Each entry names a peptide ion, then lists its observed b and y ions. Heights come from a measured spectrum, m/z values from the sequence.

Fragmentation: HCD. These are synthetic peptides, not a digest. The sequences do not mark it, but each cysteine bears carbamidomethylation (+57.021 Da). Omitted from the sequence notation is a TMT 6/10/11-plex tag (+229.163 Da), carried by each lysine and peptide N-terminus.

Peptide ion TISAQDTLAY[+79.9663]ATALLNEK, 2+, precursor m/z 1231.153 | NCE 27
#1 331.218/24 <b(1)>
#2 376.276/70 <y(1)>
#3 444.302/49 <b(2)>
#4 505.318/26 <y(2)>
#5 531.334/19 <b(3)>
#6 602.371/18 <b(4)>
#7 619.361/52 <y(3)>
#8 730.430/18 <b(5)>
#9 732.445/36 <y(4)>
#10 845.457/100 <b(6)>
#11 916.567/21 <y(6)>
#12 946.504/22 <b(7)>
#13 1017.614/21 <y(7)>
#14 1059.588/50 <b(8)>
#15 1088.651/29 <y(8)>
#16 1130.625/20 <b(9)>
#17 1331.681/18 <y(9)>
#18 1373.655/23 <b(10)>
#19 1402.718/29 <y(10)>
#20 1444.692/18 <b(11)>
#21 1515.802/17 <y(11)>
#22 1616.850/52 <y(12)>
#23 1729.861/22 <b(14)>

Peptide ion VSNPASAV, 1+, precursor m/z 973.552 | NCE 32
#1 276.155/2 <y(3)>
#2 329.239/42 <b(1)>
#3 416.271/33 <b(2)>
#4 444.245/18 <y(5)>
#5 530.314/100 <b(3)>
#6 558.288/2 <y(6)>
#7 627.366/14 <b(4)>
#8 698.403/34 <b(5)>
#9 785.435/34 <b(6)>
#10 856.473/20 <b(7)>

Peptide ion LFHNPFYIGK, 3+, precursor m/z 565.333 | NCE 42
#1 314.194/50 <b(3) 2+>
#2 343.254/41 <b(1)>
#3 371.216/100 <b(4) 2+>
#4 376.276/16 <y(1)>
#5 419.742/25 <b(5) 2+>
#6 433.297/78 <y(2)>
#7 490.323/81 <b(2)>
#8 493.276/2 <b(6) 2+>
#9 546.381/42 <y(3)>
#10 627.382/27 <b(3)>
#11 709.445/29 <y(4)>
#12 741.424/15 <b(4)>
#13 856.513/5 <y(5)>
#14 953.566/4 <y(6)>

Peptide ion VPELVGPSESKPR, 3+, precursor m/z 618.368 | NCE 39
#1 175.119/6 <y(1)>
#2 272.172/16 <y(2)>
#3 315.218/2 <y(3) 2+>
#4 329.239/100 <b(1)>
#5 358.734/20 <y(4) 2+>
#6 423.256/2 <y(5) 2+>
#7 426.291/1 <b(2)>
#8 466.772/1 <y(6) 2+>
#9 515.298/18 <y(7) 2+>
#10 543.809/33 <y(8) 2+>
#11 555.334/41 <b(3)>
#12 593.343/14 <y(9) 2+>
#13 629.430/2 <y(3)>
#14 649.885/17 <y(10) 2+>
#15 668.418/33 <b(4)>
#16 714.406/6 <y(11) 2+>
#17 716.462/8 <y(4)>
#18 762.933/62 <y(12) 2+>
#19 767.486/9 <b(5)>
#20 791.466/2 <b(11) 2+>
#21 824.508/8 <b(6)>
#22 839.993/2 <b(12) 2+>
#23 845.504/2 <y(5)>
#24 932.536/5 <y(6)>
#25 1029.589/15 <y(7)>
#26 1086.610/35 <y(8)>
#27 1185.679/10 <y(9)>
#28 1298.763/3 <y(10)>
#29 1427.806/1 <y(11)>

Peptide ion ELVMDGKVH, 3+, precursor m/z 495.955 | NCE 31
#1 156.077/65 <y(1)>
#2 255.145/11 <y(2)>
#3 335.216/31 <y(4) 2+>
#4 359.213/5 <b(1)>
#5 392.729/6 <y(5) 2+>
#6 458.250/6 <y(6) 2+>
#7 472.297/11 <b(2)>
#8 571.365/23 <b(3)>
#9 616.360/68 <b(7) 2+>
#10 665.894/100 <b(8) 2+>
#11 669.424/4 <y(4)>
#12 702.406/5 <b(4)>
#13 784.451/4 <y(5)>
#14 817.433/18 <b(5)>

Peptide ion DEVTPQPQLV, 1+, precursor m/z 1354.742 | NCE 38
#1 118.086/2 <y(1)>
#2 231.170/2 <y(2)>
#3 345.197/37 <b(1)>
#4 456.282/22 <y(4)>
#5 474.240/100 <b(2)>
#6 573.308/71 <b(3)>
#7 674.356/61 <b(4)>
#8 681.393/2 <y(6)>
#9 771.409/6 <b(5)>
#10 899.467/17 <b(6)>

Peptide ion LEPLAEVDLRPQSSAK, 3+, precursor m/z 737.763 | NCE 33
#1 343.254/8 <b(1)>
#2 376.276/3 <y(1)>
#3 423.748/4 <y(6) 2+>
#4 447.313/1 <y(2)>
#5 472.297/20 <b(2)>
#6 501.798/2 <y(7) 2+>
#7 534.345/2 <y(3)>
#8 558.340/100 <y(8) 2+>
#9 569.350/1 <b(3)>
#10 615.854/1 <y(9) 2+>
#11 621.377/3 <y(4)>
#12 665.388/6 <y(10) 2+>
#13 682.434/4 <b(4)>
#14 683.401/6 <b(10) 2+>
#15 729.909/1 <y(11) 2+>
#16 753.471/4 <b(5)>
#17 765.428/2 <y(12) 2+>
#18 821.970/1 <y(13) 2+>
#19 846.488/14 <y(6)>
#20 870.496/21 <y(14) 2+>
#21 882.513/5 <b(6)>
#22 935.018/6 <y(15) 2+>
#23 981.582/2 <b(7)>
#24 1096.609/23 <b(8)>
#25 1115.673/1 <y(8)>

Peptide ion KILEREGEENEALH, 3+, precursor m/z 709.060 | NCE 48
#1 156.077/100 <y(1)>
#2 269.161/5 <y(2)>
#3 294.218/3 <b(1) 2+>
#4 350.760/3 <b(2) 2+>
#5 407.302/3 <b(3) 2+>
#6 471.823/4 <b(4) 2+>
#7 587.428/6 <b(1)>
#8 700.512/2 <b(2)>
#9 707.427/2 <b(8) 2+>
#10 771.948/2 <b(9) 2+>
#11 813.596/1 <b(3)>
#12 828.970/3 <b(10) 2+>
#13 893.491/1 <b(11) 2+>
#14 942.639/2 <b(4)>

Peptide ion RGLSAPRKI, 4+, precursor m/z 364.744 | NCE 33
#1 132.102/7 <y(1)>
#2 193.639/14 <b(1) 2+>
#3 222.150/7 <b(2) 2+>
#4 248.176/1 <y(4) 3+>
#5 278.692/3 <b(3) 2+>
#6 322.208/22 <b(4) 2+>
#7 323.205/18 <b(7) 3+>
#8 357.727/81 <b(5) 2+>
#9 371.760/39 <y(4) 2+>
#10 406.253/8 <b(6) 2+>
#11 407.279/25 <y(5) 2+>
#12 442.291/3 <b(8) 3+>
#13 450.795/100 <y(6) 2+>
#14 484.304/8 <b(7) 2+>
#15 489.360/32 <y(2)>
#16 507.337/9 <y(7) 2+>
#17 535.848/20 <y(8) 2+>
#18 643.409/4 <b(4)>
#19 714.446/3 <b(5)>

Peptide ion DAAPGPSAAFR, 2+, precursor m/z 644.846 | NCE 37
#1 175.119/35 <y(1)>
#2 322.187/4 <y(2)>
#3 324.677/1 <y(6) 2+>
#4 345.197/51 <b(1)>
#5 393.224/4 <y(3)>
#6 401.714/2 <y(8) 2+>
#7 416.234/56 <b(2)>
#8 464.262/4 <y(4)>
#9 487.271/100 <b(3)>
#10 551.294/2 <y(5)>
#11 584.324/5 <b(4)>
#12 641.346/42 <b(5)>
#13 648.346/8 <y(6)>
#14 705.368/9 <y(7)>
#15 802.421/67 <y(8)>
#16 825.430/7 <b(7)>
#17 873.458/20 <y(9)>
#18 896.468/10 <b(8)>
#19 944.495/67 <y(10)>
#20 967.505/12 <b(9)>
#21 1114.573/7 <b(10)>

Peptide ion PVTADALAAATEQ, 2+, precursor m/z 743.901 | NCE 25
#1 147.076/100 <y(1)>
#2 276.119/50 <y(2)>
#3 377.167/50 <y(3)>
#4 448.204/32 <y(4)>
#5 519.241/24 <y(5)>
#6 527.339/9 <b(3)>
#7 590.278/9 <y(6)>
#8 713.403/24 <b(5)>
#9 784.440/56 <b(6)>
#10 897.524/65 <b(7)>
#11 968.561/82 <b(8)>
#12 1039.599/74 <b(9)>
#13 1110.636/71 <b(10)>
#14 1211.683/35 <b(11)>
#15 1340.726/12 <b(12)>

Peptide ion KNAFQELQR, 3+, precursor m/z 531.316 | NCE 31
#1 175.119/59 <y(1)>
#2 294.218/17 <b(1) 2+>
#3 303.178/4 <y(2)>
#4 351.239/18 <b(2) 2+>
#5 386.758/32 <b(3) 2+>
#6 416.262/27 <y(3)>
#7 460.292/31 <b(4) 2+>
#8 524.321/33 <b(5) 2+>
#9 545.304/7 <y(4)>
#10 587.428/2 <b(1)>
#11 588.843/100 <b(6) 2+>
#12 645.385/41 <b(7) 2+>
#13 673.363/13 <y(5)>
#14 709.414/34 <b(8) 2+>
#15 820.431/13 <y(6)>
#16 891.468/6 <y(7)>
#17 919.577/2 <b(4)>
#18 1005.511/9 <y(8)>
#19 1176.678/1 <b(6)>
#20 1289.762/1 <b(7)>

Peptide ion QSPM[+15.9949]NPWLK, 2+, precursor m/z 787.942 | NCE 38
#1 358.229/100 <b(1)>
#2 376.276/91 <y(1)>
#3 386.750/5 <y(4) 2+>
#4 445.261/88 <b(2)>
#5 489.360/50 <y(2)>
#6 542.314/2 <b(3)>
#7 675.439/13 <y(3)>
#8 689.349/6 <b(4)>
#9 772.492/97 <y(4)>
#10 803.392/16 <b(5)>
#11 886.535/19 <y(5)>
#12 900.445/2 <b(6)>
#13 1086.524/2 <b(7)>
#14 1130.623/4 <y(7)>
#15 1199.608/3 <b(8)>
#16 1217.655/3 <y(8)>